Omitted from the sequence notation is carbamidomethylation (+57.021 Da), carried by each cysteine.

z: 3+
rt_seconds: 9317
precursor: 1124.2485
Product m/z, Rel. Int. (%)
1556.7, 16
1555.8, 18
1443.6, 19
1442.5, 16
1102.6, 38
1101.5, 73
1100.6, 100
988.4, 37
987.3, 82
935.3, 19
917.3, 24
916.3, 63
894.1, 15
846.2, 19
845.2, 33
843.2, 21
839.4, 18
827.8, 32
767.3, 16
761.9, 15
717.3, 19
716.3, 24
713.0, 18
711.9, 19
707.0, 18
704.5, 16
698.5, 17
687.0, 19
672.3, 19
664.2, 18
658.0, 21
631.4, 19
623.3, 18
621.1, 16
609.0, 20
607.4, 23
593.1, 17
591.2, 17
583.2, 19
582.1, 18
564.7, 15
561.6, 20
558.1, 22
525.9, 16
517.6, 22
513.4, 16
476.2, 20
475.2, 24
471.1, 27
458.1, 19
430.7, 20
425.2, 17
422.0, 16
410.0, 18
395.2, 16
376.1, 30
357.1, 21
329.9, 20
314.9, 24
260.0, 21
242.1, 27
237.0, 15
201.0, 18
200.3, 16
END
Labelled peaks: y3 +NSR = 376.1; y4 +V = 475.2; y6 +QI = 716.3; y7 +E = 845.2; y8 +A = 916.3; y9 +A = 987.3; y10 +I = 1100.6; y11(2+) +I = 607.4; y13 +DN = 1442.5; y14 +L = 1555.8; b3 +SAT = 260.0; b6 +FSV = 593.1; b3-H2O = 242.1; y7+i = 846.2; y8+i = 917.3; y9+i = 988.4; y10+i = 1101.5; y14+i = 1556.7
Assignment: SATFSVTYDQTATTVELLDNIIAAEQIVNSR (90%)
Modified residues: none
Protein: Uncharacterized protein ORF83 (ORF83, F1D1A5)
Order taken from the database: S1-T3, F4-V6, T7-L17, D19-N20, Q26-I27, N29-R31

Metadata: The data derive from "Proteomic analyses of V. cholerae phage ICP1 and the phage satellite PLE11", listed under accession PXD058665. Species in the dataset: Vibrio cholerae O1 biovar El Tor str. N16961 and Vibrio phage ICP1_2006_E. Experimental condition: strain: ICP1_2006_Dha_E deltaCRISPR deltacas2-3; material: purified ICP1 virions; genotype: PLE-negative host; treatment: infection with ICP1_2006_Dha_E deltaCRISPR deltacas2-3 at MOI 2.5. Protease: trypsin. Recorded with HCD fragmentation (instrument: Orbitrap Fusion Lumos). MS2 resolution: low (0.5 m/z tolerance).